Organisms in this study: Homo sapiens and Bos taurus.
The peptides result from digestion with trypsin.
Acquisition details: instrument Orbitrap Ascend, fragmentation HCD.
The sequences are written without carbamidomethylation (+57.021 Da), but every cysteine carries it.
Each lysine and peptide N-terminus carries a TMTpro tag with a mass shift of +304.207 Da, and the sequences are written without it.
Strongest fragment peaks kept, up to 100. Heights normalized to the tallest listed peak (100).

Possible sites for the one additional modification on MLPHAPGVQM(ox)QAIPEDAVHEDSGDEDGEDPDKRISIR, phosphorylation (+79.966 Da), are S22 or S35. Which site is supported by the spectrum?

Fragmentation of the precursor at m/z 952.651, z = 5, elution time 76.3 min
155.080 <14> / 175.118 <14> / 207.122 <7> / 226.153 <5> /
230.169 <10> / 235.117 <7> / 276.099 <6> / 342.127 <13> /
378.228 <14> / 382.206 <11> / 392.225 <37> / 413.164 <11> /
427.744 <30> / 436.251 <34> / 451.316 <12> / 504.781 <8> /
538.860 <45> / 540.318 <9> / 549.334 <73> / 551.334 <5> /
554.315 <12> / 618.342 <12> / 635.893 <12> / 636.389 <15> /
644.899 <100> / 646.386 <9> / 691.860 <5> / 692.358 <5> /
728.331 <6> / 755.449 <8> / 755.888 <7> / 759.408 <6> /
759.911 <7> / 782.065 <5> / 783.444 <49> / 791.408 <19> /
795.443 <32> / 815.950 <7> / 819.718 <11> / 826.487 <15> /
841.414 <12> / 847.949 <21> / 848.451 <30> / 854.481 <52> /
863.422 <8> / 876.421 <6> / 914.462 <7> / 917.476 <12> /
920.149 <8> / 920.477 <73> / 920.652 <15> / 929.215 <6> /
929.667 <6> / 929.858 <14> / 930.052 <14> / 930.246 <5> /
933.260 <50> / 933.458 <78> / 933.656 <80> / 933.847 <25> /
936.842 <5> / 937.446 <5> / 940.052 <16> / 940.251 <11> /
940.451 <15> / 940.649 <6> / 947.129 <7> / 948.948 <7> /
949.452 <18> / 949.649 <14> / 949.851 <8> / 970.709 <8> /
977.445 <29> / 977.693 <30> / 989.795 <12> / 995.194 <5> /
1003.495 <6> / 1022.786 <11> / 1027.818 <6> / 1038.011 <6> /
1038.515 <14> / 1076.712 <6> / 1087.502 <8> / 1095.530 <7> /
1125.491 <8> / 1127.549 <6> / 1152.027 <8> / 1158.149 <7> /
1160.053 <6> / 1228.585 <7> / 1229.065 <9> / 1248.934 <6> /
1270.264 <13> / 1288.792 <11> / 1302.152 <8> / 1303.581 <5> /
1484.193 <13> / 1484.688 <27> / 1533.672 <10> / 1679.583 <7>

The site of modification is S22; the peptide is MLPHAPGVQM(ox)QAIPEDAVHEDS(ph)GDEDGEDPDKRISIR. Modification at S22 explains y6 2+ at 538.860, y8 2+ at 644.899 and y11 2+ at 795.443; modification at S35 does not.

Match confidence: almost certain, 99%
Annotated peaks: internal PG at 155.080 | y1 at 175.118 | internal PH-CO at 207.122 | internal PH at 235.117 | internal QM(ox) at 276.099 | internal PED at 342.127 | internal PGVQ at 382.206 | b4 2+ at 392.225 | internal PEDA at 413.164 | b5 2+ at 427.744 | b1 at 436.251 | b7 2+ at 504.781 | y6 2+ at 538.860 | b2 at 549.334 | b8 2+ at 554.315 | b9 2+ at 618.342 | y8-H2O 2+ at 635.893 | y8-NH3 2+ at 636.389 | y8 2+ at 644.899 | b3 at 646.386 | b10 2+ at 691.860 | b10 2+ iso1 at 692.358 | a4 at 755.449 | b11 2+ at 755.888 | b4 at 783.444 | b12 2+ at 791.408 | y11 2+ at 795.443 | a5 at 826.487 | b13 2+ at 847.949 | b13 2+ iso1 at 848.451 | b5 at 854.481 | y13 2+ at 917.476 | y15 2+ at 1003.495 | y16-H3PO4 2+ at 1038.011 | y16-H3PO4 2+ iso1 at 1038.515 | y6 at 1076.712 | y17-H3PO4 2+ at 1095.530 | y18-H3PO4 2+ at 1160.053 | y8 at 1288.792 | y24-H3PO4 2+ at 1484.193 | y24-H3PO4 2+ iso1 at 1484.688